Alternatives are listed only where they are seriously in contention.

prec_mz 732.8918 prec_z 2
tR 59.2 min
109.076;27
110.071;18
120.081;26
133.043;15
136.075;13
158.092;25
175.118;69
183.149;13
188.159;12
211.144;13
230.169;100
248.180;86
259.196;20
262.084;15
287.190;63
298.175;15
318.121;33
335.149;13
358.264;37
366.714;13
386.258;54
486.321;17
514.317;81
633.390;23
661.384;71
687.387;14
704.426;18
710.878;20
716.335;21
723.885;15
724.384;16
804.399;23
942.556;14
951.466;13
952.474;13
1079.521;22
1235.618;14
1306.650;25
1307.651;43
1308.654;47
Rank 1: (tmt)-GVQFAPLSTC(cam)R, confident
Modified residues: a TMT 6/10/11-plex tag on the N-terminus and carbamidomethylation on C10
Chemical formula: C61[13C]4H106N17[15N]O18S
Matched intensity: 71%
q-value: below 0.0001
Protein: Alkyldihydroxyacetonephosphate synthase, peroxisomal (Agps, Q8C0I1)
Protein's organism: Mus musculus
Neutral mass: 1463.769 Da
Residues the ladder does not order: A5-L7, S8-T9
Annotation:
175.118 y1+
335.149 y2+
804.399 y7+
951.466 y8+
1079.521 y9+
287.190 b1+
386.258 b2+
514.317 b3+
661.384 b4+
942.556 b7+
158.092 y1-NH3+
318.121 y2-NH3+
716.335 y6-NH3+
259.196 a1+
358.264 a2+
486.321 a3+
633.390 a4+
723.885 parent-H2O++
724.384 parent-NH3++
183.149 int PL-CO
211.144 int PL
262.084 int TC(cam)
298.175 int PLS
120.081 immonium F
133.043 immonium C(cam)
230.169 intact tag
952.474 y8+ iso1

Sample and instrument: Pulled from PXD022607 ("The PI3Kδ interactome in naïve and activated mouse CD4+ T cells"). This sample is of Mus musculus origin. Sample conditions: material: CD4+ T cell blasts; extract: streptavidin affinity purification; mixed: p110δ-AviTag vs control pull-down, unstimulated vs TCR-stimulated. Proteolytic enzyme: trypsin. MS instrument: Q Exactive Plus | fragmentation: HCD.